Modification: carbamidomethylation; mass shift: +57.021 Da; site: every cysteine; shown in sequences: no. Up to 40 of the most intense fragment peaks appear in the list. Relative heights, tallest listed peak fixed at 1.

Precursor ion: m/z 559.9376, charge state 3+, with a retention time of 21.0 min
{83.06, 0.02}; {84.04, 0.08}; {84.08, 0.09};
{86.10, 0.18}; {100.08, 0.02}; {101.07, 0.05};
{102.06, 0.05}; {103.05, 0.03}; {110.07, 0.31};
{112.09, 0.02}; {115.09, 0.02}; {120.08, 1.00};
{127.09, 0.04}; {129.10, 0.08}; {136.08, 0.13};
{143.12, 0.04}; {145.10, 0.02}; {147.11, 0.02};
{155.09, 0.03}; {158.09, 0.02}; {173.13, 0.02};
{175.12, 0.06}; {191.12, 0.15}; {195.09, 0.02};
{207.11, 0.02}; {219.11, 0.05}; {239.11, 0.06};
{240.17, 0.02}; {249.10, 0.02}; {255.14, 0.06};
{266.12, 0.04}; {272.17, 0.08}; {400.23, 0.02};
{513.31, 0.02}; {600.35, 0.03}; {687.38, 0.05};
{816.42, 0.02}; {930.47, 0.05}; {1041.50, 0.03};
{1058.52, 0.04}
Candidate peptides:
- FAYTHQNESSLQPR: 99%
Molecular formula: C73H108N22O24
Theoretical neutral mass: 1676.7907 Da
Error: +0.2 ppm
Share of listed intensity explained: 84%
Backbone bonds with an ion: 10 of 13
Order not shown by the fragments: F1-A2, Y3-H5
Ions assigned: [(175.12, "y1"), (272.17, "y2"), (400.23, "y3"), (513.31, "y4"), (600.35, "y5"), (687.38, "y6"), (816.42, "y7"), (930.47, "y8"), (1058.52, "y9"), (219.11, "b2"), (158.09, "y1-17"), (255.14, "y2-17"), (1041.50, "y9-17"), (191.12, "a2"), (239.11, "int(TH)"), (266.12, "int(HQ)"), (84.04, "E-18 immonium"), (86.10, "L/I immonium"), (101.07, "Q immonium"), (102.06, "E immonium"), (110.07, "H immonium"), (112.09, "R-17 immonium"), (120.08, "F immonium"), (136.08, "Y immonium")]

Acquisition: Proteolysis: trypsin. Peptide fragmentation: HCD.